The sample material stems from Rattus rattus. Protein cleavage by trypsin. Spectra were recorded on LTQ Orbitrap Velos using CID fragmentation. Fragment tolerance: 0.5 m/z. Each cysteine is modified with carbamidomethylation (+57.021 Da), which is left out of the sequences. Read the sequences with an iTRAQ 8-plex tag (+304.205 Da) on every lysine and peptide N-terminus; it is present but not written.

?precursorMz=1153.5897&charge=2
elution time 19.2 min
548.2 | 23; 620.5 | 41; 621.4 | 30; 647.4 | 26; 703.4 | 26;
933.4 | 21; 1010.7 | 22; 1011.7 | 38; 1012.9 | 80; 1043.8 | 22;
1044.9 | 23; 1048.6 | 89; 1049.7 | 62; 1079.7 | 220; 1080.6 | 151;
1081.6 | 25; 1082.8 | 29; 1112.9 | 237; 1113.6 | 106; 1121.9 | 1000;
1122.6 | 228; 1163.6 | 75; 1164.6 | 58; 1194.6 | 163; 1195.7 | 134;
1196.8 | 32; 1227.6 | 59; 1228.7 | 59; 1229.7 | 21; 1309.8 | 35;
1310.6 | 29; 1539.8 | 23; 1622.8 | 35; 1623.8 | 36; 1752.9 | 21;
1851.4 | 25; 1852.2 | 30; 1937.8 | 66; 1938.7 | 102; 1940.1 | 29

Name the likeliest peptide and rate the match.
SVEM[+15.9949]TEDDKVAQSSR
Conf.: 99%
Runners-up: none close

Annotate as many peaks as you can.
b3 620.5; y6 647.4; y7 1079.7; y7 13C 1080.6; y8 1194.6; y8 13C 1195.7; b8 1227.6; y9 1309.8; y9 13C 1310.6; y11 1539.8; b12-H2O 1940.1